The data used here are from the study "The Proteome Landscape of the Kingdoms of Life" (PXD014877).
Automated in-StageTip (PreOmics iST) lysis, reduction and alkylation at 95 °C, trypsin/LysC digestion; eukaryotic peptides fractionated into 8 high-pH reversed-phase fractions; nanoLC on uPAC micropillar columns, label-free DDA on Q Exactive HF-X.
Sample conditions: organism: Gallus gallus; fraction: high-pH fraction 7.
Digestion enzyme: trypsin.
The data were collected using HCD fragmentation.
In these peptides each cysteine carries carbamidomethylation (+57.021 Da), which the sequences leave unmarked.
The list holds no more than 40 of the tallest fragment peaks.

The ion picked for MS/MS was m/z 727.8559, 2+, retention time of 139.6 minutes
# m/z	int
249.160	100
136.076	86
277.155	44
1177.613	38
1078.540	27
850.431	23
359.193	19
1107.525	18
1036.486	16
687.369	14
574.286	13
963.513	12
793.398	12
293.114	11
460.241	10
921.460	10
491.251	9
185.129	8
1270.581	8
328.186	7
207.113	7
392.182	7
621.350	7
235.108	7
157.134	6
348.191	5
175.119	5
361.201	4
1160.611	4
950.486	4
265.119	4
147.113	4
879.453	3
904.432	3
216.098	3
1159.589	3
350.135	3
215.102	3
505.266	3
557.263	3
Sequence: LAYADQGDFLWR
Probability correct: 0.99
Other candidates: n/a
PTMs: none; Formula: C68H95N17O19; Theoretical neutral mass: 1453.6990 Da; Share of listed intensity explained: 33%; Bond coverage: 8 of 11; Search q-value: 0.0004; Neutral mass: 1453.697 Da
Assigned peaks:
- imm. Y, 136.076
- y9, 1107.525
- y8, 1036.486
- y6, 793.398
- y7, 921.460
- b2, 185.129
- y10, 1270.581
- y4, 621.350
- a2, 157.134
- b3, 348.191
- y1, 175.119
- y2, 361.201
- y7-NH3, 904.432
- internal YAD, 350.135